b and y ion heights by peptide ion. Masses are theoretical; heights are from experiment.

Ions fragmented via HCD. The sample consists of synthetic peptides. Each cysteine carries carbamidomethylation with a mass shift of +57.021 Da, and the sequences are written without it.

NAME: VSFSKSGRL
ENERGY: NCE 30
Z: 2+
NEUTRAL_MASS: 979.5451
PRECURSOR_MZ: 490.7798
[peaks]
187.108 / 19 = b2
280.679 / 4 = y5++
324.195 / 12 = y6++
334.176 / 3 = b3
345.224 / 6 = y3
397.730 / 65 = y7++
421.208 / 3 = b4
425.233 / 5 = b8++
432.257 / 38 = y4
441.246 / 100 = y8++
549.303 / 1 = b5
560.352 / 23 = y5
636.335 / 1 = b6
647.383 / 48 = y6
794.452 / 30 = y7
881.484 / 15 = y8
$$$$

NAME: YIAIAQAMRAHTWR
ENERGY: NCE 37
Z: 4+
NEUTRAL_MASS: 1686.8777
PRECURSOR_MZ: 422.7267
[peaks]
175.119 / 34 = y1
277.155 / 10 = b2
335.675 / 1 = y5++
348.192 / 5 = b3
361.198 / 9 = y2
413.725 / 2 = y6++
462.246 / 11 = y3
479.245 / 7 = y7++
514.764 / 22 = y8++
578.793 / 23 = y9++
599.305 / 9 = y4
614.312 / 100 = y10++
670.342 / 13 = y5
670.854 / 14 = y11++
706.372 / 12 = y12++
731.409 / 1 = b7
$$$$

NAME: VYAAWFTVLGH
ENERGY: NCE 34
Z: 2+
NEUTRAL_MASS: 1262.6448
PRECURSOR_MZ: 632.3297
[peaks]
156.077 / 39 = y1
213.098 / 52 = y2
263.139 / 100 = b2
326.182 / 53 = y3
334.176 / 63 = b3
405.213 / 10 = b4
425.251 / 20 = y4
430.227 / 2 = y7++
526.298 / 28 = y5
591.293 / 3 = b5
673.367 / 34 = y6
859.446 / 21 = y7
930.483 / 14 = y8
1001.520 / 24 = y9
1164.584 / 3 = y10
$$$$

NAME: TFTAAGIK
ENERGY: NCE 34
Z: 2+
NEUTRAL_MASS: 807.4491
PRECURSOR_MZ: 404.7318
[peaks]
147.113 / 46 = y1
249.123 / 19 = b2
260.197 / 14 = y2
317.218 / 30 = y3
388.255 / 41 = y4
459.293 / 26 = y5
560.340 / 100 = y6
707.409 / 13 = y7
$$$$

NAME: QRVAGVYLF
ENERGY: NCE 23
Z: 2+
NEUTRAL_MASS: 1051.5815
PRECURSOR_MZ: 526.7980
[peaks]
166.086 / 33 = y1
279.170 / 30 = y2
306.185 / 2 = b6++
387.716 / 37 = b7++
442.234 / 8 = y3
444.259 / 35 = b8++
455.272 / 3 = b4
512.294 / 1 = b5
611.362 / 34 = b6
774.426 / 100 = b7
887.510 / 40 = b8
$$$$